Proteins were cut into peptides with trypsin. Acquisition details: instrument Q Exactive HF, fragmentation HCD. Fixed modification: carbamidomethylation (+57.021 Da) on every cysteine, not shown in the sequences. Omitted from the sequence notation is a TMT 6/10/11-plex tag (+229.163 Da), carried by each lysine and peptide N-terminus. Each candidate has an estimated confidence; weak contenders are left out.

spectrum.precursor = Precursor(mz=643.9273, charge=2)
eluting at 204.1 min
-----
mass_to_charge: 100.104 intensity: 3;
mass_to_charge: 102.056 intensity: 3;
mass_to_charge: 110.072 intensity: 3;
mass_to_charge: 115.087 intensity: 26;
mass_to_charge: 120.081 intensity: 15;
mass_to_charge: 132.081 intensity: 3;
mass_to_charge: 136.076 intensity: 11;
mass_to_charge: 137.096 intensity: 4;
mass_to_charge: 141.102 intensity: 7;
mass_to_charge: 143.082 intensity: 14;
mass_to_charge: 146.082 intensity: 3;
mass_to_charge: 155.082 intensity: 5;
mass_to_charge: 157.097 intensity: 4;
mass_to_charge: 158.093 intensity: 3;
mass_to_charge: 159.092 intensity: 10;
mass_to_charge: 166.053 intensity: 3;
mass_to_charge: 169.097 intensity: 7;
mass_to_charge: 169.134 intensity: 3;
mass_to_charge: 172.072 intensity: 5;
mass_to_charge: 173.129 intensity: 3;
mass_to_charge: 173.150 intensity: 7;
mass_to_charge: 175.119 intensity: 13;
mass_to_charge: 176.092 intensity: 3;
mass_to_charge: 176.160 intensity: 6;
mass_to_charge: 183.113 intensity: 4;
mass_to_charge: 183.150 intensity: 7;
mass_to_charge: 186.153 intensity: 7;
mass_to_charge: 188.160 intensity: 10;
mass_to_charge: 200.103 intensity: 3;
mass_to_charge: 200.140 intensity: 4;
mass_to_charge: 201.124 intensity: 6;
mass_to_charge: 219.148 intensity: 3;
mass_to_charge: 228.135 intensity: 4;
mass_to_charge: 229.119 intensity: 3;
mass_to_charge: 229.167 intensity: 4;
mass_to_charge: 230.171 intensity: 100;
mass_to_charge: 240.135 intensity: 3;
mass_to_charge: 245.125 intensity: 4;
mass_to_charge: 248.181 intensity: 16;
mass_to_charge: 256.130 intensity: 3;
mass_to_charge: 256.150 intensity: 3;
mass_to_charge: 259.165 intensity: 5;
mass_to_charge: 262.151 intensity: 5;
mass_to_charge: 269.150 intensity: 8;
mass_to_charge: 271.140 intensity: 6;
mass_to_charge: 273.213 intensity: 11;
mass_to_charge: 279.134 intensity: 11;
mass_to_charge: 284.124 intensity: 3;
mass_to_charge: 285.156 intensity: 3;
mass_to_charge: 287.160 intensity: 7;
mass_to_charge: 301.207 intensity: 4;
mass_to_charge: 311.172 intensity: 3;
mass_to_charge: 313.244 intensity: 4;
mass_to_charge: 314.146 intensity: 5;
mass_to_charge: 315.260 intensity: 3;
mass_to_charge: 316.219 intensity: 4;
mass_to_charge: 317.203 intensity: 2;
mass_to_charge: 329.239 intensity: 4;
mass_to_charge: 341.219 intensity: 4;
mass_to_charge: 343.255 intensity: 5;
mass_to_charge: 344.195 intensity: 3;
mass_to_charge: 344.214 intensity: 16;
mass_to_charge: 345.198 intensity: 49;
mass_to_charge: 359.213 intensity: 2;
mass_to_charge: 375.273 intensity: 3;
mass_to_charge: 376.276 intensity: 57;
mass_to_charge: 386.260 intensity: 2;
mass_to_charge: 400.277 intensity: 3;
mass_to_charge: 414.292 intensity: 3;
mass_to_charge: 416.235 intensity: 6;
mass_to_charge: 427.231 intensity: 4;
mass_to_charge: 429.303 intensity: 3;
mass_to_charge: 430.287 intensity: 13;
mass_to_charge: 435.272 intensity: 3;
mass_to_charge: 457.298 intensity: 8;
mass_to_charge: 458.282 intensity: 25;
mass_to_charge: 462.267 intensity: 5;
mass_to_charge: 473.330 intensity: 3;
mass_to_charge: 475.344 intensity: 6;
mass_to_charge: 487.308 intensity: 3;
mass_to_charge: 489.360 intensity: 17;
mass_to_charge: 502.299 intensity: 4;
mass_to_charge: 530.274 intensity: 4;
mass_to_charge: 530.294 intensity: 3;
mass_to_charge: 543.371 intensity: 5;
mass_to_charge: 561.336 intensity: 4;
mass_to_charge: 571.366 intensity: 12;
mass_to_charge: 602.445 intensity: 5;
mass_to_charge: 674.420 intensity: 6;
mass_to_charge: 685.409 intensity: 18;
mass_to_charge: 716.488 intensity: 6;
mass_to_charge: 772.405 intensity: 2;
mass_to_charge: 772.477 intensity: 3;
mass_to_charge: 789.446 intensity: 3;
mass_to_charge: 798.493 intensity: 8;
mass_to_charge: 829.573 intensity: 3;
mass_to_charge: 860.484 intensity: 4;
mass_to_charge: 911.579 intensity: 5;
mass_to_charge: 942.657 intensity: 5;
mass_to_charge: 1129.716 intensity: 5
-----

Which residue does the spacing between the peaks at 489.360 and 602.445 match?
gap=113.085; residue=leucine or isoleucine (L/I); residue mass=113.084

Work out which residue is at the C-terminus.
K (lysine).

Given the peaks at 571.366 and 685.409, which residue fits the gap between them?
The observed gap, 114.043, agrees with the residue mass of asparagine (N), 114.043.

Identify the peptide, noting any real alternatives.
1. DLLNLLK (0.98)

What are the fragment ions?
230.171 cleaved tag, 317.203 a(1)+, 341.219 int LLN, 345.198 b(1)+, 376.276 y(1)+, 430.287 a(2)+, 458.282 b(2)+, 489.360 y(2)+, 543.371 a(3)+, 571.366 b(3)+, 602.445 y(3)+, 685.409 b(4)+, 716.488 y(4)+, 798.493 b(5)+, 829.573 y(5)+, 911.579 b(6)+, 942.657 y(6)+

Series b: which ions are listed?
b1, b2, b3, b4, b5 and b6.

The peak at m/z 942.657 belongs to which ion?
m/z 942.657 represents y(6)+, namely the last 6 residues (LLNLLK), charge 1+.